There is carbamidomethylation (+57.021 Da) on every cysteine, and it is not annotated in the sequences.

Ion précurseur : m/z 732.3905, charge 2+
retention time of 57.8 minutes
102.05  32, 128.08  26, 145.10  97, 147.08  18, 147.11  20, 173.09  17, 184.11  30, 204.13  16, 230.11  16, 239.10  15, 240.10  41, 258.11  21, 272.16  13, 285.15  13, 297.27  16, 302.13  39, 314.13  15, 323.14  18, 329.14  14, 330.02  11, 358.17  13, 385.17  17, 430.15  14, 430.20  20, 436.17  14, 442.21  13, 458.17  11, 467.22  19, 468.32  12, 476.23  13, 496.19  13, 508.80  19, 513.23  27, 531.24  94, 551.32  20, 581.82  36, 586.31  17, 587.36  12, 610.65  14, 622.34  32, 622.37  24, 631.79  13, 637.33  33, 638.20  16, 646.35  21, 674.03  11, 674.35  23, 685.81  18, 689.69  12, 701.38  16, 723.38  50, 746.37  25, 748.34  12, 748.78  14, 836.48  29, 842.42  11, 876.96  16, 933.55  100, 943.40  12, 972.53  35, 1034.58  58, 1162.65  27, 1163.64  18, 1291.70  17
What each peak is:
147.11,y1+
204.13,y2+
551.32,y5+
622.37,y6+
836.48,y8+
933.55,y9+
1034.58,y10+
1162.65,y11+
581.82,y11++
1291.70,y12+
646.35,y12++
173.09,b2+
302.13,b3+
430.20,b4+
531.24,b5+
842.42,b8+
508.80,y10-H2O++
637.33,y12-H2O++
513.23,b5-H2O+
145.10,a2+
723.38,precursor-H2O++
230.11,int QT
240.10,int EQ-H2O
258.11,int EQ
329.14,int AEQ
102.05,Imm-E
Peptide: TAEQTPLTALYAGK (confident)
Intensity explained: 59%; Bonds covered: 9 of 13; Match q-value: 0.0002; From protein: aldehyde dehydrogenase (NAD(+)) (L484_014994, W9RMT5); Observed mass: 1462.766 Da

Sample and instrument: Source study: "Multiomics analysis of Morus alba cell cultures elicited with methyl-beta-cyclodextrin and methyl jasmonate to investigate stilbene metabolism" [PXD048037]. Material from Morus alba was analysed. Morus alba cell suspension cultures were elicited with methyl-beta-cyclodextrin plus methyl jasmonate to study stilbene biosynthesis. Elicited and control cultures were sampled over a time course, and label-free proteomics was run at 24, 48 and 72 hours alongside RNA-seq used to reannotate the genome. Sample conditions: material: suspension culture cells; extract: total protein, phenol extraction, tryptic digest; time: 72 h. The digest was prepared with trypsin. MS/MS on 6550 iFunnel Q-TOF LC/MS, fragmentation by CID.